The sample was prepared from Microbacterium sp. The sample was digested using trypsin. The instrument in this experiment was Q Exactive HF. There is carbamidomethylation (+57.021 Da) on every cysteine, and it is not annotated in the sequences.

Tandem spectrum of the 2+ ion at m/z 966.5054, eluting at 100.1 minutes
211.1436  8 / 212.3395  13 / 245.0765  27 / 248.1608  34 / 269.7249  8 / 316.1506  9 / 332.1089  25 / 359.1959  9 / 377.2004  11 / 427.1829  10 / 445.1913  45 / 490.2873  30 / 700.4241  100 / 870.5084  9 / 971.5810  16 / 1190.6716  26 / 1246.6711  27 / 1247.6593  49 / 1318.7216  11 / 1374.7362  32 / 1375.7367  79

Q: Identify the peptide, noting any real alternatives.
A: LSDELGAGSMTGLPIIETK
Reliability: confident, 99%

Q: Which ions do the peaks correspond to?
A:
- 211.1436: int LP
- 245.0765: int DE
- 248.1608: y2
- 316.1506: b3
- 332.1089: int SDE
- 359.1959: y3-H2O
- 377.2004: y3
- 427.1829: b4-H2O
- 445.1913: b4
- 490.2873: y4
- 700.4241: y6
- 971.5810: y9
- 1246.6711: y12
- 1374.7362: y14

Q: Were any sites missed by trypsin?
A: It has none.